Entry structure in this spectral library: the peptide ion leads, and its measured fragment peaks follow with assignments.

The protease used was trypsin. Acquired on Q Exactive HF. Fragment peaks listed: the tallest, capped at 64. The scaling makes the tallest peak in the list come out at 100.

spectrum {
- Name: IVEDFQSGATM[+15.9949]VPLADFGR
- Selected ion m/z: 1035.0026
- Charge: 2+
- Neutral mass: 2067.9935
(120.081,49) "immonium F"
(129.103,9)
(136.076,12)
(138.055,12)
(175.118,16) "y1"
(185.165,52) "a2"
(204.086,20)
(213.159,38) "b2"
(218.299,12)
(229.121,12)
(232.140,13) "y2"
(234.033,10)
(235.106,17)
(245.076,14) "int ED"
(302.840,13)
(344.147,26) "int VED"
(379.209,81) "y3"
(442.319,10)
(449.962,9)
(457.228,11) "b4"
(491.215,11) "int VEDF"
(494.233,12) "y4"
(691.302,10)
(722.760,11)
(775.408,100) "y7"
(874.492,13)
(957.505,15)
(1058.555,24) "y10-CH4SO"
(1130.596,10)
(1186.619,16) "y12-CH4SO"
(1250.610,12) "y12"
(1273.652,22) "y13-CH4SO"
(1275.634,11)
(1337.632,14) "y13"
}
Confidence: confident, 99%